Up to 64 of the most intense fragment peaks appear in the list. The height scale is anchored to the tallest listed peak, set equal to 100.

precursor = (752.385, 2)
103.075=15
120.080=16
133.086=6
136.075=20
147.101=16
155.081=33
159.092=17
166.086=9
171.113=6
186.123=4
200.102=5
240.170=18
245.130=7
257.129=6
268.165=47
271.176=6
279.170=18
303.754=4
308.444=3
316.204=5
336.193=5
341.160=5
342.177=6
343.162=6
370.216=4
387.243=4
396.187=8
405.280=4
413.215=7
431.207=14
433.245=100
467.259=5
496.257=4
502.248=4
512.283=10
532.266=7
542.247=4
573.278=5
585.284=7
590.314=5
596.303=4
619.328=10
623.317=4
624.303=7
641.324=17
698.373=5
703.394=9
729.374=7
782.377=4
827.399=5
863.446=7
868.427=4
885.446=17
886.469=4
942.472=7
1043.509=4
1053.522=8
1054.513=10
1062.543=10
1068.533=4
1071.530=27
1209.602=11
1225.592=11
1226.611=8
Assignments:
* 166.09 = y1
* 279.17 = y2
* 336.19 = y3
* 433.25 = y4
* 619.33 = y5
* 863.45 = y7
* 200.10 = b3
* 413.22 = b5
* 512.28 = b6
* 641.32 = b7
* 885.45 = b9
* 1071.53 = b10
* 1225.59 = b12
* 396.19 = b5-NH3
* 623.32 = b7-H2O
* 624.30 = b7-NH3
* 868.43 = b9-NH3
* 1053.52 = b10-H2O
* 1054.51 = b10-NH3
* 155.08 = int. PG
* 171.11 = int. GL
* 245.13 = int. PF
* 268.17 = int. PGL
* 341.16 = int. WPG
* 342.18 = int. AGVN
* 343.16 = int. NVE
* 431.21 = int. PFW
* 585.28 = int. PFWPG
* 120.08 = Imm-F
* 159.09 = Imm-W
Rank 1: AAGVNVEPFWPGLF, firm
Modifications: none
Chemical formula: C74H102N16O18
Theoretical neutral mass: 1502.7558 Da
Cleavages seen: 9 of 13
From protein: Large ribosomal subunit protein P1 (RPLP1, P05386)
Residues: 34-47
Cleavage: one end was not made by the enzyme
Order taken from the database: A1-G3, V4-N5, P8-F9

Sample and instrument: The sample is from Homo sapiens. Recorded for this sample: strain: HEK293T; material: cells; genotype: overexpression of FLAG-tagged LARS; extract: anti-FLAG affinity purification, in-gel digest of LARS band. Protein cleavage by trypsin. Mass spectrometer: Orbitrap Eclipse.